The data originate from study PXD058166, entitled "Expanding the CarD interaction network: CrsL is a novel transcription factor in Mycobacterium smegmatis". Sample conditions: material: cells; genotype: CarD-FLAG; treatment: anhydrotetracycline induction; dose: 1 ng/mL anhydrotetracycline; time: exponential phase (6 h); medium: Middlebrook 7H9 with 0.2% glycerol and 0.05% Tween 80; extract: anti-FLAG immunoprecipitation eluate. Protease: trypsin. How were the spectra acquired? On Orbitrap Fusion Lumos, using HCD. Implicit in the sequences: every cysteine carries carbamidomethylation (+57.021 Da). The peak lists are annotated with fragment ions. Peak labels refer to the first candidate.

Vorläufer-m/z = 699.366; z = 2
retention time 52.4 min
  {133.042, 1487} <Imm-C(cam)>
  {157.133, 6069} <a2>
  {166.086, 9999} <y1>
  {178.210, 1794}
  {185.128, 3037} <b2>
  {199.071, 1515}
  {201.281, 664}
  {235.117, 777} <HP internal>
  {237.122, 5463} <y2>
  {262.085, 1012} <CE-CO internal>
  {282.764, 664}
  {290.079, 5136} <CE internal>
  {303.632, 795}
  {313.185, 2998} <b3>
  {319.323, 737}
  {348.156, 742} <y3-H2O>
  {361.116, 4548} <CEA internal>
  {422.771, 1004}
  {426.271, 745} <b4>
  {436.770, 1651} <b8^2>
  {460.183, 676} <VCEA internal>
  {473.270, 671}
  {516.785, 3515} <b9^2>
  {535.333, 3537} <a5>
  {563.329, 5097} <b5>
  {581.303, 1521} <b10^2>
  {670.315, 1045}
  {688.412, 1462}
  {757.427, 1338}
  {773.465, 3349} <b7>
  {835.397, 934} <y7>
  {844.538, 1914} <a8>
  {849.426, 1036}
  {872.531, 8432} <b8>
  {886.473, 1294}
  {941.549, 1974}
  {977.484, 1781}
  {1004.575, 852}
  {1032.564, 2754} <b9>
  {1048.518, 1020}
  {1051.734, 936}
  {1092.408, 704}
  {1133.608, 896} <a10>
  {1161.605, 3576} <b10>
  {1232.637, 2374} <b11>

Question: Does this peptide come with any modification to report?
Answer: No, there is none to report.

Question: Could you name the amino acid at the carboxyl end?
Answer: That is phenylalanine (F).

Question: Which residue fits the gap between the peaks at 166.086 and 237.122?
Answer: The gap is 71.036, which matches alanine (A), residue mass 71.037.

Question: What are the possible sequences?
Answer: AIQLHPLVCEAF - near certain